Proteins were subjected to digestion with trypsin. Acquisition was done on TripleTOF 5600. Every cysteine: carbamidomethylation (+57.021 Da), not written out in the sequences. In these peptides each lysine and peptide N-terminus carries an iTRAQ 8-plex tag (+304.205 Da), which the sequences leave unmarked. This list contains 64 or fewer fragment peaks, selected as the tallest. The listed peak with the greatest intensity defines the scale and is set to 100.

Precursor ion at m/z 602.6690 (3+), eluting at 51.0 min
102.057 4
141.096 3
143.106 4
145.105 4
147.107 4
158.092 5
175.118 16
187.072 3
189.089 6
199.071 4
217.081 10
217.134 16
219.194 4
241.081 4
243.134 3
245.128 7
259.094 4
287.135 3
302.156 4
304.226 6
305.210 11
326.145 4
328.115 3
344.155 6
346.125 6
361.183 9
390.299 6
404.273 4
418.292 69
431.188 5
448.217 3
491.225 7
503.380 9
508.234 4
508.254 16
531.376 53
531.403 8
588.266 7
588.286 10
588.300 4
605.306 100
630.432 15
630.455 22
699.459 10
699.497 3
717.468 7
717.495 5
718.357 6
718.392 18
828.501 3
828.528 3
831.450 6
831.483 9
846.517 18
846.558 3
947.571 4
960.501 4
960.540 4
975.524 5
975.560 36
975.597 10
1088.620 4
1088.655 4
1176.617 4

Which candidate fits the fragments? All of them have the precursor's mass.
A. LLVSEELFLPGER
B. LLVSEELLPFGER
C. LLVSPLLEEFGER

Selected: B, LLVSEELLPFGER. Ion matches (b and y): 12 for A, 14 for B and 7 for C.

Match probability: 99%
Ion assignments: y1 +R at 175.118, y3 +GE at 361.183, y4 +F at 508.254, y5 +P at 605.306, y6 +L at 718.392, y7 +L at 831.483, y8 +E at 960.501, b1 +L at 418.292, b2 +L at 531.376, b3 +V at 630.455, b4 +S at 717.468, b5 +E at 846.517, b6 +E at 975.560, b7 +L at 1088.655, y1-NH3 at 158.092, y2-NH3 at 287.135, y3-NH3 at 344.155, y4-NH3 at 491.225, y5-NH3 at 588.286, b4-H2O at 699.459, b5-H2O at 828.501, a1 at 390.299, a2 at 503.380, a6 at 947.571, int(GE) at 187.072, int(SE-H2O) at 199.071, int(SE) at 217.081, int(PF-CO) at 217.134, int(EE-H2O) at 241.081, int(EL) at 243.134, int(PF) at 245.128, int(EE) at 259.094, int(SEE-H2O) at 328.115, int(SEE) at 346.125, int(PFGE) at 431.188, whole tag at 305.210